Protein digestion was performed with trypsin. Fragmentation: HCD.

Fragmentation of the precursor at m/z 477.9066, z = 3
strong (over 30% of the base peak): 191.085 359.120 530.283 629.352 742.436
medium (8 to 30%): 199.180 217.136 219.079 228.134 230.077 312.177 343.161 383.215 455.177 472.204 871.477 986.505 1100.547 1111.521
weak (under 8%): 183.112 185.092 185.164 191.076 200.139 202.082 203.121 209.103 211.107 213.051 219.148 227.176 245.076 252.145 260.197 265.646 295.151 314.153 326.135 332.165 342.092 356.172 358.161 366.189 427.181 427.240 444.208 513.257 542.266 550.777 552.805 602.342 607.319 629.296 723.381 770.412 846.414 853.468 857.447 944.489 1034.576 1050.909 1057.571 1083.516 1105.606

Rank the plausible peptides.
  SMINDELVFAHR, 99%

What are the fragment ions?
312.177: y2+, 383.215: y3+, 530.283: y4+, 265.646: y4++, 629.352: y5+, 742.436: y6+, 871.477: y7+, 986.505: y8+, 1100.547: y9+, 550.777: y9++, 607.319: y10++, 219.079: b2+, 332.165: b3+, 629.296: b11++, 295.151: y2-NH3+, 366.189: y3-NH3+, 513.257: y4-NH3+, 853.468: y7-H2O+, 427.240: y7-H2O++, 1083.516: y9-NH3+, 542.266: y9-NH3++, 314.153: b3-H2O+, 191.085: a2+, 200.139: internal IN-CO, 202.082: internal ND-CO, 209.103: internal AH, 228.134: internal IN, 230.077: internal ND, 245.076: internal DE, 343.161: internal IND, 356.172: internal FAH, 358.161: internal DEL, 359.120: internal NDE, 472.204: internal INDE